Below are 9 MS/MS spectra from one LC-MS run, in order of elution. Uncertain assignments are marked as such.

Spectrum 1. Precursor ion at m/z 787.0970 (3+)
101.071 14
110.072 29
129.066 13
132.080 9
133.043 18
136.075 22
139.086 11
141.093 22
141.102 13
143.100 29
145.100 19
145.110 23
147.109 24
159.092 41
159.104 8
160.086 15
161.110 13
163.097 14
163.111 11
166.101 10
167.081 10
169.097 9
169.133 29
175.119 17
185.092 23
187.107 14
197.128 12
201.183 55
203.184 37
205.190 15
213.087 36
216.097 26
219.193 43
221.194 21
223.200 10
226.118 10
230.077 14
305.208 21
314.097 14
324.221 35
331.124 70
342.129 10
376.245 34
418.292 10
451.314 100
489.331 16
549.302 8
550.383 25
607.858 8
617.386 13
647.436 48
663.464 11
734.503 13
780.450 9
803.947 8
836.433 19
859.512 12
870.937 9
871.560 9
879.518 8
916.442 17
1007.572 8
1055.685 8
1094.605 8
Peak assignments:
m/z 451.31: y1
m/z 331.12: b3
m/z 110.07: imm H
m/z 216.10: b2
m/z 550.38: y2
m/z 230.08: int. GDG
m/z 314.10: b3-NH3
m/z 734.50: y4
m/z 663.46: y3
m/z 871.56: y5
m/z 1055.69: y7
Proposed peptide: TNDVAGDGTTTATVLAHAIVK[iTRAQ8plex] (confidence 0.90)

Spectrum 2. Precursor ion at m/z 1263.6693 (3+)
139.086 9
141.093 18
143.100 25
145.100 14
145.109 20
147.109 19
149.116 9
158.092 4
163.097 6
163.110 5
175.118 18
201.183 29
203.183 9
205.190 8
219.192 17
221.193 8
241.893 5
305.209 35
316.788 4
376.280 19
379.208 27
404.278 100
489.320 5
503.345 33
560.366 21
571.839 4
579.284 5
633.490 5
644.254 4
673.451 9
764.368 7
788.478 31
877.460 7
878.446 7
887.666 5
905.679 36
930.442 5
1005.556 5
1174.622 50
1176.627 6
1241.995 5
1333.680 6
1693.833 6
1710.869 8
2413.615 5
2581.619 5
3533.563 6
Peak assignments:
m/z 404.28: b1
m/z 1174.62: y11
m/z 305.21: tag ion
m/z 503.35: b2
m/z 788.48: b5
m/z 379.21: y3
m/z 560.37: b3
m/z 376.28: a1
m/z 175.12: y1
m/z 673.45: b4
m/z 764.37: y7
m/z 877.46: y8
m/z 579.28: y5
m/z 158.09: y1-NH3
Proposed peptide: [iTRAQ8plex]-VVGIDLGTTNSC[Carbamidomethyl]VAVM[Oxidation]EGGK[iTRAQ8plex]PTVIANAEGFR via the M+2 peak (confidence 0.80); [iTRAQ8plex]-VVGIDLGTTN[Deamidated]SC[Carbamidomethyl]VAVM[Oxidation]EGGK[iTRAQ8plex]PTVIANAEGFR via the M+1 peak (confidence 0.05)

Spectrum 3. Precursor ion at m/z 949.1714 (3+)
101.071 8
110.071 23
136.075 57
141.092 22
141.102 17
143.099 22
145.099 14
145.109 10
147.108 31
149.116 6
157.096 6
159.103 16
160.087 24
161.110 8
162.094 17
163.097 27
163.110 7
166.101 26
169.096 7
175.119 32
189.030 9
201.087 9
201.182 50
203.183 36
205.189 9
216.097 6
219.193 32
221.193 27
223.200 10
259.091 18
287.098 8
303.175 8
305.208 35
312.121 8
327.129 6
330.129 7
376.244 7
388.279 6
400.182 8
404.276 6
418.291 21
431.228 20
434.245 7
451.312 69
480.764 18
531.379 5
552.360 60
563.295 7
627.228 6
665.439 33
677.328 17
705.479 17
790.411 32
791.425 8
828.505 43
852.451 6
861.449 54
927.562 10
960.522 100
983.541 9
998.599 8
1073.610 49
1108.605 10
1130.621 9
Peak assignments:
m/z 960.52: b6
m/z 451.31: y1
m/z 552.36: y2
m/z 136.08: imm Y
m/z 861.45: b5
m/z 1073.61: b7
m/z 828.51: y4
m/z 305.21: tag ion
m/z 665.44: y3
m/z 790.41: b4
m/z 259.09: int. EE
m/z 677.33: b3
m/z 927.56: y5
m/z 201.09: int. AE
m/z 1130.62: b8
m/z 998.60: y6
m/z 563.30: b2
m/z 434.25: b1
Proposed peptide: [iTRAQ8plex]-EENLAVIGGGDSAAEEAVYLTK[iTRAQ8plex] via the M+1 peak (confidence 0.99)

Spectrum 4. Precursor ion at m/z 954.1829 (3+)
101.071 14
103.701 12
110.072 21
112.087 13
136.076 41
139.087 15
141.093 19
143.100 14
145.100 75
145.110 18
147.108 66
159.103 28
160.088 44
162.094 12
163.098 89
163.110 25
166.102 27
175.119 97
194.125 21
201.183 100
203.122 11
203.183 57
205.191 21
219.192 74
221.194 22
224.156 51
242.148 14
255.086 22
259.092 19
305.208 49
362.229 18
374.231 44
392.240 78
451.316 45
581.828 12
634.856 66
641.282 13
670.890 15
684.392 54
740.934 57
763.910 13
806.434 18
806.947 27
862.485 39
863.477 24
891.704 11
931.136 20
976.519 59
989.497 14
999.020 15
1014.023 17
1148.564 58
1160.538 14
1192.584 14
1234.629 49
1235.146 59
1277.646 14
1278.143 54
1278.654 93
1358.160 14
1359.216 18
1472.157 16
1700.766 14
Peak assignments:
m/z 175.12: y1
m/z 392.24: b1
m/z 634.86: b10^2+
m/z 976.52: y9
m/z 1148.56: y11
m/z 740.93: b12^2+
m/z 684.39: b11^2+
m/z 136.08: imm Y
m/z 862.49: y8
m/z 999.02: b17^2+
m/z 242.15: int. GLA
m/z 112.09: imm R-NH3
Proposed peptide: [iTRAQ8plex]-SPMGRPPGLAVLMVGDNPASAVYVR via the M+2 peak (confidence 0.90)

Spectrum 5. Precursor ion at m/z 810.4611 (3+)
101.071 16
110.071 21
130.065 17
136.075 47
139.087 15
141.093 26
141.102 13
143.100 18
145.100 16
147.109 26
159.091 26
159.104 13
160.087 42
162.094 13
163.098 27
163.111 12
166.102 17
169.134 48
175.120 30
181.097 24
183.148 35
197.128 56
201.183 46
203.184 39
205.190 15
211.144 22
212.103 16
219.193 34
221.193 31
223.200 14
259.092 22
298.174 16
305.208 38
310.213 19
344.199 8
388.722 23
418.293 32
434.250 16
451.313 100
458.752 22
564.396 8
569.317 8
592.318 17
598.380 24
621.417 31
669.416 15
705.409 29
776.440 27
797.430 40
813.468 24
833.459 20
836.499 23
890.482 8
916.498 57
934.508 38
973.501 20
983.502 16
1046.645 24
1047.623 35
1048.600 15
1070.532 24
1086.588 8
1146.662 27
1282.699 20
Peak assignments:
m/z 451.31: y1
m/z 916.50: b7-H2O
m/z 934.51: b7
m/z 305.21: tag ion
m/z 705.41: b4
m/z 1146.66: b9
m/z 776.44: b5
m/z 598.38: y2
m/z 813.47: y5
m/z 833.46: b6
m/z 973.50: y6
m/z 1282.70: y9
m/z 592.32: b3
m/z 434.25: b1
m/z 669.42: y3
m/z 1086.59: y7
Proposed peptide: [iTRAQ8plex]-EGTIAGTIVPVLC[Carbamidomethyl]GSAFK[iTRAQ8plex] via the M+1 peak (confidence 0.99)

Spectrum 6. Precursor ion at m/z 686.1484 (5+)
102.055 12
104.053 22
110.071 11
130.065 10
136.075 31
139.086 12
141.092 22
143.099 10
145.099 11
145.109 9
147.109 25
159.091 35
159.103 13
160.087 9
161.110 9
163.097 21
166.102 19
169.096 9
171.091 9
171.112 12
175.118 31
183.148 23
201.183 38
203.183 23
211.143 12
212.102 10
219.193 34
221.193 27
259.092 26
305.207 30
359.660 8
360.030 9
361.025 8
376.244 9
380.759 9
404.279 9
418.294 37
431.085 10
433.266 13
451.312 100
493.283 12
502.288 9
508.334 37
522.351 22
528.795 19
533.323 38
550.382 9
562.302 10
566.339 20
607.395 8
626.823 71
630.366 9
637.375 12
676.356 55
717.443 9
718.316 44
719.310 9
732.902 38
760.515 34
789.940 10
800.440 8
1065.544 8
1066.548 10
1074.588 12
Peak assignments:
m/z 626.82: b8^2+
m/z 676.36: b9^2+
m/z 718.32: y6
m/z 732.90: b10^2+
m/z 136.08: imm Y
m/z 175.12: y1
m/z 104.05: imm M
m/z 102.06: imm E
m/z 562.30: b7^2+
m/z 376.24: b1
m/z 359.66: y6^2+
Proposed peptide: [iTRAQ8plex]-ALREEGYEVILVNSNPASIMTDPEMADR via the M+2 peak (confidence 0.75)

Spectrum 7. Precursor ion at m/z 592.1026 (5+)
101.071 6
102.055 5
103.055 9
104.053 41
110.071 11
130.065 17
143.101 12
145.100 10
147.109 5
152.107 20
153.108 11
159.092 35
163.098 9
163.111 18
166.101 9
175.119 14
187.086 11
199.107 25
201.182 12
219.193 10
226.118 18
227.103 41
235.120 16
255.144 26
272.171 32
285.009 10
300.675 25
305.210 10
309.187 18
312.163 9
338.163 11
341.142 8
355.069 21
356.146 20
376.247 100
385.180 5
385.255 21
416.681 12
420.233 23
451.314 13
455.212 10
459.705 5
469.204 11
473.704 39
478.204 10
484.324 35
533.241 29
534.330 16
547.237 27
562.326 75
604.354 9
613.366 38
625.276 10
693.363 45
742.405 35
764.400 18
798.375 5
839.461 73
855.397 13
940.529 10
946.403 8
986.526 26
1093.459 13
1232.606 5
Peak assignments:
m/z 376.25: b1
m/z 562.33: b2
m/z 839.46: y7
m/z 693.36: b3
m/z 227.10: int. PE
m/z 104.05: imm M
m/z 613.37: y5
m/z 159.09: imm W
m/z 742.41: y6
m/z 484.32: y4
m/z 272.17: y2
m/z 986.53: y8
m/z 255.14: y2-NH3
m/z 199.11: int. PE-CO
m/z 420.23: y7^2+
m/z 385.26: y3
m/z 356.15: int. PEE
m/z 764.40: b4
m/z 226.12: int. PQ
m/z 235.12: int. PH
m/z 534.33: a2
m/z 175.12: y1
m/z 855.40: b12^2+
m/z 110.07: imm H
m/z 469.20: int. PQDQ
m/z 305.21: tag ion
m/z 478.20: int. DQPH
m/z 455.21: int. PEEV
m/z 341.14: int. PQD
m/z 101.07: imm Q
m/z 102.06: imm E
m/z 1232.61: b8
m/z 798.38: b11^2+
Proposed peptide: [iTRAQ8plex]-AWMAPQDQPHENFIFPEEVLPR via the M+1 peak (confidence 0.98)

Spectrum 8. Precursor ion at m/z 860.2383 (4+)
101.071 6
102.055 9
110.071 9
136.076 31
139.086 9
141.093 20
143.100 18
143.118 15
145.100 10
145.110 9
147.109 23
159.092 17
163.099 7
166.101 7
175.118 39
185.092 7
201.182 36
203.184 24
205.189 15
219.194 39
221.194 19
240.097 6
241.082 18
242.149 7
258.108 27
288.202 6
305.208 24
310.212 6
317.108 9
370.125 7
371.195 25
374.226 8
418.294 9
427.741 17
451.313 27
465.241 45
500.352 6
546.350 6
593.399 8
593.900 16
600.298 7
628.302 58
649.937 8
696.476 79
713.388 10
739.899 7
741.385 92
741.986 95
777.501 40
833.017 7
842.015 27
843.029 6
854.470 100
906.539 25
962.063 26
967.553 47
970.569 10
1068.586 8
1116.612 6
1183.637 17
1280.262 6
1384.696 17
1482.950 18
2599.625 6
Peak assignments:
m/z 854.47: b4
m/z 741.99: y11^2+
m/z 741.39: b3
m/z 696.48: y6
m/z 628.30: b2
m/z 967.55: b5
m/z 465.24: b1
m/z 777.50: y12^2+
m/z 175.12: y1
m/z 136.08: imm Y
m/z 842.02: y13^2+
m/z 258.11: int. QE
m/z 962.06: y15-NH3^2+
m/z 906.54: y14^2+
m/z 305.21: tag ion
m/z 1482.95: y11
m/z 1384.70: b10
m/z 1183.64: b7
m/z 593.90: y8^2+ 13C
m/z 713.39: a3
m/z 970.57: y15^2+
m/z 317.11: int. DSGG
m/z 102.06: imm E
m/z 649.94: y9^2+
m/z 593.40: y8^2+
m/z 1068.59: b6
m/z 833.02: y13-H2O^2+
m/z 242.15: int. IQ
m/z 185.09: int. PS
m/z 600.30: a2
m/z 310.21: int. PVL
m/z 500.35: y4
m/z 288.20: y2
m/z 240.10: int. QE-H2O
m/z 101.07: imm Q
Proposed peptide: [iTRAQ8plex]-C[Carbamidomethyl]YLLLTDSGGIQEEAPSLGK[iTRAQ8plex]PVLVLR via the M+1 peak (confidence 0.99)

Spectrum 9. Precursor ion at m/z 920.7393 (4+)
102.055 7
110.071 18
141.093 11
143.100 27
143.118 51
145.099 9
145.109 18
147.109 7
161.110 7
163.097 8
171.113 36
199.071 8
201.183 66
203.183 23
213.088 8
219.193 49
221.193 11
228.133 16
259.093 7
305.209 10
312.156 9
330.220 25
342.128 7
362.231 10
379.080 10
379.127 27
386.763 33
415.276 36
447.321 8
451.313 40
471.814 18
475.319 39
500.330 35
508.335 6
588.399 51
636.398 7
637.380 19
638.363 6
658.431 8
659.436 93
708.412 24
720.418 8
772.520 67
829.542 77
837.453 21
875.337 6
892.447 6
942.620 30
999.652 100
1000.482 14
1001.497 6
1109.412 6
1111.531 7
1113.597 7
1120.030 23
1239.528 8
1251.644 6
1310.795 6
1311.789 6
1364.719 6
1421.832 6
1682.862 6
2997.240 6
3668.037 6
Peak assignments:
m/z 999.65: b7
m/z 829.54: b5
m/z 588.40: b3
m/z 942.62: b6
m/z 110.07: imm H
m/z 213.09: y2-H2O
m/z 1311.79: b10-CH4SO 13C
m/z 1310.80: b10-CH4SO
Proposed peptide: [iTRAQ8plex]-LVAQLLGLM[Oxidation]DGFAQSQGVIVLAATNRPDHLDP (confidence 0.45); [iTRAQ8plex]-LVAQLLGLMDGFAQSQGVIVLAATNRPDH[Oxidation]LDP (confidence 0.15)

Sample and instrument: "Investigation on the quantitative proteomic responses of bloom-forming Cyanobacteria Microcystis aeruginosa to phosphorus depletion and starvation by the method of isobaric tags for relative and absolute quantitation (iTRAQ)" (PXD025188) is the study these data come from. The biological source of the sample is Microcystis aeruginosa. Recorded for this sample: strain: FACHB-905; material: cells; medium: BG-11 with varied phosphorus; time: 7 days; mixed conditions: phosphorus 5.4 mg/L (2 replicates), 0.054 mg/L (3 replicates), 0 mg/L (3 replicates); fraction: SCX fraction 8. Proteolysis was carried out with trypsin. Note that the data were acquired on Q Exactive HF with HCD fragmentation.